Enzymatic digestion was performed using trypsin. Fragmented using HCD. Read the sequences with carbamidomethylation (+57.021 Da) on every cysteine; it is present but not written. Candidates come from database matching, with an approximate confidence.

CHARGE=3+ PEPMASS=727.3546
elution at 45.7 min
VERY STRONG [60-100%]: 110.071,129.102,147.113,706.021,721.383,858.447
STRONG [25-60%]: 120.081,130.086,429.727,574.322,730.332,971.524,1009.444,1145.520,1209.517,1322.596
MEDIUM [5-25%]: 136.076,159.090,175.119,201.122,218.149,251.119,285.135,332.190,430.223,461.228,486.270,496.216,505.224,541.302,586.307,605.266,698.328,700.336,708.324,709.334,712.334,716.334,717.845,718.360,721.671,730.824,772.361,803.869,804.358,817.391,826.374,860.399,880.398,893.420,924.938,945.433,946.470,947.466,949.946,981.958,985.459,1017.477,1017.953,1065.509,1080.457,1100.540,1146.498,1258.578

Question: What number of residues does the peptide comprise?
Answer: Residue count: 19.

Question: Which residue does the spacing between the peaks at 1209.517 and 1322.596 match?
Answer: The spacing of 113.079 matches leucine or isoleucine (L/I), whose residue mass is 113.084.

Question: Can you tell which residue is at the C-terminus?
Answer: Residue: lysine (K).

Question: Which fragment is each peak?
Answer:
147.113 y(1) +K
218.149 y(2) +A
332.190 y(3) +N
461.228 y(4) +E
574.322 y(5) +L
721.383 y(6) +F
858.447 y(7) +H
429.727 y(7)^2+
971.524 y(8) +I
486.270 y(8)^2+
586.307 y(10)^2+ +AE
880.398 b(8)
1009.444 b(9) +E
505.224 b(9)^2+
1080.457 b(10) +A
1209.517 b(11) +E
605.266 b(11)^2+
1322.596 b(12) +I
730.332 b(13)^2+ +H
803.869 b(14)^2+ +F
860.399 b(15)^2+ +L
924.938 b(16)^2+ +E
981.958 b(17)^2+ +N
1017.477 b(18)^2+ +A
129.102 y(1)-18
130.086 y(1)-17
201.122 y(2)-17
949.946 y(17)-17^2+
708.324 b(6)-18
496.216 b(9)-18^2+
1145.520 b(11)-64
706.021 precursor-64^3+
721.671 precursor-17^3+
285.135 int. HF
110.071 imm(H)
120.081 imm(F)
136.076 imm(Y)

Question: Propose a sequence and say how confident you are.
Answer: TYRGM(+15.99)TPGEAEIHFLENAK
Conf.: 99%
Next best: none in contention